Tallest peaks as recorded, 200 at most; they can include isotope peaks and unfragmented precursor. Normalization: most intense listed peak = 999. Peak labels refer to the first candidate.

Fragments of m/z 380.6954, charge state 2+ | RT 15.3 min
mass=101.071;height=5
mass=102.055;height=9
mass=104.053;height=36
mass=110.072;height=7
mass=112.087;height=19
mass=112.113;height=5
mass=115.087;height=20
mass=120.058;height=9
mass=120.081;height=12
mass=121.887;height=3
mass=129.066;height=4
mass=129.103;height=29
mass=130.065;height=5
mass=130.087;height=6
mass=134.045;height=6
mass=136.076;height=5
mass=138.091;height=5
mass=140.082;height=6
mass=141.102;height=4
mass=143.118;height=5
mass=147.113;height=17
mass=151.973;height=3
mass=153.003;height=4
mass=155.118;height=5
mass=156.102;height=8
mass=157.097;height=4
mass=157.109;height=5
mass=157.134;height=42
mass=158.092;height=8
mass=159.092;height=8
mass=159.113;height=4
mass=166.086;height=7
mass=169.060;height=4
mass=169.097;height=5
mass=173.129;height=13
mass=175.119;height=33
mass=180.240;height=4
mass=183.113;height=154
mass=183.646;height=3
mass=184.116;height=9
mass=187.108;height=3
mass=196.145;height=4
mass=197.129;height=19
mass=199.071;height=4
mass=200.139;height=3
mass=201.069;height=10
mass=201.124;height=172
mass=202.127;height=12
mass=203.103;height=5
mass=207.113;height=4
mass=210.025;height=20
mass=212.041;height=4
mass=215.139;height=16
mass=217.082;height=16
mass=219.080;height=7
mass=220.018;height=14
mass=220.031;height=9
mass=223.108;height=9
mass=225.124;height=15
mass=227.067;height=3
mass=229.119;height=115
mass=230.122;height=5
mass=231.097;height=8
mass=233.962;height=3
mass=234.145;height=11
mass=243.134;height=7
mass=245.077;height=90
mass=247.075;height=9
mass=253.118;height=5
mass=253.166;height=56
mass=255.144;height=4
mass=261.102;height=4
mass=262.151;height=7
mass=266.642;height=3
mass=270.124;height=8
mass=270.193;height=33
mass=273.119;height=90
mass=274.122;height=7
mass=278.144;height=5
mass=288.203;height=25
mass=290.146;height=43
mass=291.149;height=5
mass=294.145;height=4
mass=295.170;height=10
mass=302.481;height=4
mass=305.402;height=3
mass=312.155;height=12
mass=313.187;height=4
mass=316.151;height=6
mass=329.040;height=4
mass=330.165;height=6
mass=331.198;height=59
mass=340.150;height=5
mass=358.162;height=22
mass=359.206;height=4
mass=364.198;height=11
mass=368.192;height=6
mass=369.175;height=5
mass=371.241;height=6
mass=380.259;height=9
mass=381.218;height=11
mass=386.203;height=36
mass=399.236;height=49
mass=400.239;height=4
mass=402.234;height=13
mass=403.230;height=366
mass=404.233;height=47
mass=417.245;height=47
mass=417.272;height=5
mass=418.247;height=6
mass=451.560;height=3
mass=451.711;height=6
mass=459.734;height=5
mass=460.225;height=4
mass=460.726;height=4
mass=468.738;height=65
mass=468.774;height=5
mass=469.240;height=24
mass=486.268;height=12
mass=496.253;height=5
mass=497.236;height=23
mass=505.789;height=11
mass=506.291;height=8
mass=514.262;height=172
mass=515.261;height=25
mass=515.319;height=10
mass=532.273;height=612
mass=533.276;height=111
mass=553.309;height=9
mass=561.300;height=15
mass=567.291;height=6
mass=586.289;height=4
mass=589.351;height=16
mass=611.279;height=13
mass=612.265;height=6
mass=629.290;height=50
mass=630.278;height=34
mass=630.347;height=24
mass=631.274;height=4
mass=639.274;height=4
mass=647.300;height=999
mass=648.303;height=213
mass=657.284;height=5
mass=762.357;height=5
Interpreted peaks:
147.113 → y1 +K
234.145 → y2 +S
331.198 → y3 +P
532.273 → y5 +SN
266.642 → y5 2+
647.300 → y6 +D
229.119 → b2 +LD
316.151 → b3 +S
129.103 → y1-H2O
130.087 → y1-NH3
313.187 → y3-H2O
514.262 → y5-H2O
629.290 → y6-H2O
630.278 → y6-NH3
201.124 → a2
202.127 → a2 isotope
230.122 → b2 isotope
515.261 → y5-H2O isotope
533.276 → y5 isotope
648.303 → y6 isotope
Plausible peptides:
1. LDSNPSK	confident
PTMs: none | Chemical formula: C31H53N9O13 | Theoretical neutral mass: 759.3763 Da | Precursor error: -0.0 ppm | Share of listed intensity explained: 56% | Bonds covered: 6 of 6 | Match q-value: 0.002 | From protein: PR domain zinc finger protein 1 (PRDM1, O75626) | Observed mass: 759.376 Da

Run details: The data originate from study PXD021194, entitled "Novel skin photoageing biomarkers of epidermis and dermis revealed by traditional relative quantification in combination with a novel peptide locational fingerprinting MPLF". The material is from Homo sapiens. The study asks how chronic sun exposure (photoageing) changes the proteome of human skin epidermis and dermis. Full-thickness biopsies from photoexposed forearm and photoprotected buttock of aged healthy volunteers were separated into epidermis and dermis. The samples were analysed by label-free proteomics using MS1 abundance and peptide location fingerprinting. Digestion of the proteins employed trypsin. The experiment used Q Exactive as its mass spectrometer.